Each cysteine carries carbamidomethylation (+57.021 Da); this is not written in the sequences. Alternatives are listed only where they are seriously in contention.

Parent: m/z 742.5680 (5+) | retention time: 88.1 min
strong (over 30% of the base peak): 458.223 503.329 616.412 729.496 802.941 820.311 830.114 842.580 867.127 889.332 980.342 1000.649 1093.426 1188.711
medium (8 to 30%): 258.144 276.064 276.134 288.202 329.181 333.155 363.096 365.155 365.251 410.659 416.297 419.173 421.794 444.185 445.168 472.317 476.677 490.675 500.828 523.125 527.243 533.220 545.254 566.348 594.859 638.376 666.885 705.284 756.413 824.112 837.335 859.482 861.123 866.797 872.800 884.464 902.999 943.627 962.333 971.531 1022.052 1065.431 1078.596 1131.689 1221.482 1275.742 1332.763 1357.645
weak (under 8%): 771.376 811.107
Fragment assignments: y2+ +IR 288.202; y3+ +K 416.297; y4+ +S 503.329; y5+ +I 616.412; y6+ +L 729.496; y6++ 365.251; y7+ +L 842.580; y7++ 421.794; y8+ +T 943.627; y8++ 472.317; y9+ +G 1000.649; y9++ 500.828; y10+ +M 1131.689; y10++ 566.348; y11+ +G 1188.711; y11++ 594.859; y12+ +S 1275.742; y12++ 638.376; y13+ +G 1332.763; y13++ 666.885; y17++ 802.941; y18++ +L 859.482; y19++ +S 902.999; y20++ +H 971.531; y21++ +T 1022.052; y22++ +L 1078.596; y24+++ +FQ 811.107; y25+++ +G 830.114; y26+++ +Q 872.800; b2+ +KE 258.144; b3+ +A 329.181; b4+ +E 458.223; b5+ +S 545.254; b6+ +C 705.284; b7+ +D 820.311; b7++ 410.659; b8+ +C 980.342; b8++ 490.675; b9+ +L 1093.426; b10+ +Q 1221.482; b5-H2O+ 527.243; b8-H2O+ 962.333; a9+ 1065.431; internal CD 276.064; internal FQ 276.134; internal QGF 333.155; internal SCD 363.096; internal SCDC 523.125
Interpretation: KEAESCDCLQGFQLTHSLGGGTGSGMGTLLISKIR
Estimated probability: 80%
Next best: KEAESCDCLQGFQLTHSLGGGTGSGMGTLLLSKIR, 20%
Observed mass: 3707.804 Da

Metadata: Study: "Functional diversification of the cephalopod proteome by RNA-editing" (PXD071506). Species in the dataset: Homo sapiens and Doryteuthis pealeii. Digest: trypsin. Acquisition details: instrument Orbitrap Exploris 480, fragmentation HCD.